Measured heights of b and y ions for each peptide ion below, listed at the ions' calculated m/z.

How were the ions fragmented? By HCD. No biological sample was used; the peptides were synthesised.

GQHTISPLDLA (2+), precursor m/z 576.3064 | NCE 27
203.14, 24% [y2];
318.17, 2% [y3];
323.15, 3% [b3];
361.19, 9% [b7++];
417.73, 9% [b8++];
424.19, 8% [b4];
475.24, 88% [b9++];
528.30, 9% [y5];
531.78, 30% [b10++];
537.28, 18% [b5];
615.33, 4% [y6];
624.31, 37% [b6];
834.45, 19% [b8];
949.47, 100% [b9];
966.53, 2% [y9]

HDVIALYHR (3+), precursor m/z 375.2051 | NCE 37
156.59, 8% [y2++];
175.12, 77% [y1];
238.12, 4% [y3++];
253.09, 100% [b2];
312.18, 38% [y2];
352.16, 75% [b3];
465.25, 27% [b4];
475.24, 49% [y3];
536.28, 12% [b5];
588.33, 16% [y4];
659.36, 10% [y5];
772.45, 1% [y6]

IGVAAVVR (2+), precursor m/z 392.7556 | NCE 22
171.11, 29% [b2];
175.12, 2% [y1];
270.18, 19% [b3];
274.19, 4% [y2];
307.70, 17% [y6++];
341.22, 6% [b4];
373.26, 11% [y3];
412.26, 2% [b5];
444.29, 41% [y4];
515.33, 90% [y5];
614.40, 32% [y6];
671.42, 100% [y7]

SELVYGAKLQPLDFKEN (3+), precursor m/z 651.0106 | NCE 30
133.06, 3% [y1];
217.08, 100% [b2];
262.10, 4% [y2];
330.17, 87% [b3];
390.20, 12% [y3];
429.23, 16% [b4];
431.72, 14% [y7++];
481.27, 2% [b9++];
537.27, 15% [y4];
592.30, 2% [b5];
616.34, 5% [y10++];
651.86, 4% [y11++];
652.29, 9% [y5];
680.37, 19% [y12++];
761.90, 49% [y13++];
765.38, 3% [y6];
811.43, 16% [y14++];
862.43, 29% [y7];
867.97, 8% [y15++];
961.54, 2% [b9];
990.49, 2% [y8];
1089.59, 2% [b10];
1103.57, 3% [y9]

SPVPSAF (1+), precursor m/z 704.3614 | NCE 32
166.09, 8% [y1];
185.09, 33% [b2];
237.12, 10% [y2];
284.16, 14% [b3];
324.16, 11% [y3];
381.21, 4% [b4];
421.21, 100% [y4];
539.28, 4% [b6]

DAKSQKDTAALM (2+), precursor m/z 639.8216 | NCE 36
150.06, 100% [y1];
187.07, 28% [b2];
263.14, 74% [y2];
315.17, 19% [b3];
329.68, 3% [b6++];
334.18, 4% [y3];
387.19, 9% [b7++];
402.20, 18% [b4];
405.22, 2% [y4];
437.72, 5% [b8++];
473.24, 19% [b9++];
508.75, 26% [b10++];
530.26, 25% [b5];
546.79, 5% [y10++];
565.30, 10% [b11++];
582.31, 6% [y11++];
658.35, 15% [b6];
749.39, 8% [y7];
773.38, 11% [b7];
874.43, 6% [b8];
945.46, 9% [b9];
964.48, 10% [y9];
1016.50, 37% [b10];
1129.58, 6% [b11]

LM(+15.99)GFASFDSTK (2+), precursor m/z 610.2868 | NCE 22
147.11, 2% [y1];
248.16, 2% [y2];
261.13, 37% [b2];
318.15, 8% [b3];
335.19, 5% [y3];
450.22, 4% [y4];
465.22, 10% [b4];
480.23, 1% [y9++];
536.25, 5% [b5];
553.74, 30% [y10++];
597.29, 7% [y5];
623.29, 1% [b6];
684.32, 18% [y6];
755.36, 28% [y7];
885.38, 2% [b8];
902.43, 8% [y8];
959.45, 100% [y9];
1106.48, 4% [y10]

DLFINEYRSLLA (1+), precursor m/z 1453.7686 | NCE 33
229.12, 13% [b2];
376.19, 38% [b3];
489.27, 12% [b4];
559.36, 9% [y5];
603.31, 6% [b5];
722.42, 81% [y6];
732.36, 26% [b6];
851.46, 8% [y7];
895.42, 8% [b7];
965.51, 7% [y8];
1051.52, 31% [b8];
1078.59, 6% [y9];
1138.55, 7% [b9];
1225.66, 5% [y10];
1251.64, 5% [b10];
1338.74, 100% [y11];
1364.72, 15% [b11]

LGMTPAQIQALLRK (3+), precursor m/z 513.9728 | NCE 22
171.11, 11% [b2];
302.15, 4% [b3];
403.20, 7% [b4];
520.83, 1% [y9++];
569.36, 71% [y10++];
600.42, 2% [y5];
619.88, 47% [y11++];
685.40, 52% [y12++];
713.91, 100% [y13++];
728.48, 2% [y6]

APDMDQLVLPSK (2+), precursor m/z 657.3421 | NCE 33
147.11, 39% [y1];
169.10, 9% [b2];
234.14, 19% [y2];
284.12, 17% [b3];
331.20, 100% [y3];
415.16, 13% [b4];
444.28, 33% [y4];
530.19, 5% [b5];
543.35, 8% [y5];
621.82, 33% [y11++];
656.43, 8% [y6];
658.25, 4% [b6];
771.33, 9% [b7];
784.49, 6% [y7];
870.40, 8% [b8];
899.52, 12% [y8];
983.49, 5% [b9];
1030.56, 7% [y9];
1145.59, 17% [y10];
1242.64, 1% [y11]